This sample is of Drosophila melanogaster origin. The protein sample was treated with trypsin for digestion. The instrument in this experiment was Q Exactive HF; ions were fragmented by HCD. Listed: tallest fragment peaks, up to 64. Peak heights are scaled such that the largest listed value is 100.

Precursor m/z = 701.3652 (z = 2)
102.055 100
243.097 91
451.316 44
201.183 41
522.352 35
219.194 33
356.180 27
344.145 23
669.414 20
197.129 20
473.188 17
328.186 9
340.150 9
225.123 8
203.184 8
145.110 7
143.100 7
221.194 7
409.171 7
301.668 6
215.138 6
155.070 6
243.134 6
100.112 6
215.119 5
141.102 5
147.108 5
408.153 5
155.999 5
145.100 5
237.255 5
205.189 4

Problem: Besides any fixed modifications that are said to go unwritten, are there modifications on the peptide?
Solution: Yes, this peptide has acetylation on the N-terminus and an iTRAQ 8-plex tag on K9.

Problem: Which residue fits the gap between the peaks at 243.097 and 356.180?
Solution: A residue mass of 113.084, that of leucine or isoleucine (L/I), matches the observed gap of 113.083.

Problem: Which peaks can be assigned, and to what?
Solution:
ion	m/z
imm. E	102.055
b2	243.097
a3	328.186
internal LDD	344.145
b3	356.180
y1	451.316
internal ELDD	473.188
y2	522.352
y3	669.414

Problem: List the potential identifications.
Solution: (ac)-AELDDFFAK(itraq8)
How sure: 0.99

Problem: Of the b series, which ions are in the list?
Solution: b2 and b3.

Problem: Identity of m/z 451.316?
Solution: Peak m/z 451.316 -> y1: the last residue (K), charge 1+.

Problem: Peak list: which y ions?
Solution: y1, y2 and y3.

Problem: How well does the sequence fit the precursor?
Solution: Theory gives m/z 701.3638; the error is then +2.0 ppm.